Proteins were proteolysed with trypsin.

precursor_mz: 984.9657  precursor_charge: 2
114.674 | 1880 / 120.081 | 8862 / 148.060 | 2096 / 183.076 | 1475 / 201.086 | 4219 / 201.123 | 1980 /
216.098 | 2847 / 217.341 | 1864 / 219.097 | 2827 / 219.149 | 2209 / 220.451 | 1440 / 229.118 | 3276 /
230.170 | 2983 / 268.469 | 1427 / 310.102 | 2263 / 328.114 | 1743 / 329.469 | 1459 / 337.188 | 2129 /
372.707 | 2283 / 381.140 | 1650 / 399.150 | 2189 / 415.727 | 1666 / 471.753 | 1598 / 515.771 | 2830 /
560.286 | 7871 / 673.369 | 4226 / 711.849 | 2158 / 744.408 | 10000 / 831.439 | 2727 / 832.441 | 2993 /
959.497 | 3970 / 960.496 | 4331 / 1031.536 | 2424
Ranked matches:
1. [+229.1629]-SQDLASQAEESFVEAE (good, 90%)
Modified residues: a TMT 6/10/11-plex tag on the N-terminus
Chemical formula: C80[13C]4H130N19[15N]O34
Calculated mass: 1967.9163 Da
Mass error: +0.3 ppm
Matched intensity: 62%
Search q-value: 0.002
Observed mass: 1967.917 Da
Fragment annotation:
114.674 | 1880 "unknown" / 120.081 | 8862 "imm. F" / 148.060 | 2096 "y1" / 183.076 | 1475 "unknown" / 201.086 | 4219 "y2-H2O" / 201.123 | 1980 "internal-DL-CO" /
216.098 | 2847 "internal-SQ" / 217.341 | 1864 "unknown" / 219.097 | 2827 "y2" / 219.149 | 2209 "unknown" / 220.451 | 1440 "unknown" / 229.118 | 3276 "internal-DL" /
230.170 | 2983 "intact tag" / 268.469 | 1427 "unknown" / 310.102 | 2263 "unknown" / 328.114 | 1743 "unknown" / 329.469 | 1459 "unknown" / 337.188 | 2129 "unknown" /
372.707 | 2283 "unknown" / 381.140 | 1650 "unknown" / 399.150 | 2189 "unknown" / 415.727 | 1666 "unknown" / 471.753 | 1598 "unknown" / 515.771 | 2830 "unknown" /
560.286 | 7871 "b3" / 673.369 | 4226 "b4" / 711.849 | 2158 "unknown" / 744.408 | 10000 "b5" / 831.439 | 2727 "b6" / 832.441 | 2993 "unknown" /
959.497 | 3970 "b7" / 960.496 | 4331 "b7 iso1" / 1031.536 | 2424 "unknown"